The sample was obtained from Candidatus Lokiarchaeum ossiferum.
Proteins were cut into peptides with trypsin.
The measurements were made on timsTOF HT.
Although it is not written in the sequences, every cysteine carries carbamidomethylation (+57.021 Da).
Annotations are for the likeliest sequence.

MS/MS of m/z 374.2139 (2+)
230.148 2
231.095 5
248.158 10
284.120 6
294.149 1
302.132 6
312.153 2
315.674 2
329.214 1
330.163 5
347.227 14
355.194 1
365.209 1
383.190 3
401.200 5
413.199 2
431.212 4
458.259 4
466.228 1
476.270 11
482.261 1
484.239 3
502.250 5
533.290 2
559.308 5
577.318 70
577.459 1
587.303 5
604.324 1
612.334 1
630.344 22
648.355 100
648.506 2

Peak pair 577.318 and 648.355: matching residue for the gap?
Gap: 71.037 | Match: alanine (A) | Residue mass: 71.037

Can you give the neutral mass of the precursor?
The neutral mass is 746.413 Da, from (m/z − 1.00728) × 2.

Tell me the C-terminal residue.
K, that is, lysine.

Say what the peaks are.
ion	m/z
y2 +TK	248.158
y3 +V	347.227
y4 +E	476.270
y5 +T	577.318
y6 +A	648.355
b4	401.200
y2-H2O	230.148
y3-H2O	329.214
y4-H2O	458.259
y5-H2O	559.308
y6-H2O	630.344
y6-H2O²⁺	315.674
b4-H2O	383.190
b5-H2O	482.261
p-H2O²⁺	365.209
internal TE	231.095
internal ATE-H2O	284.120
internal ATE	302.132
internal TEV-H2O	312.153
internal TEV	330.163
internal TEVT	431.212

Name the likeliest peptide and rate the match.
VATEVTK (very high, 99%)

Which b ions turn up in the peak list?
b4.

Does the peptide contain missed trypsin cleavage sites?
No.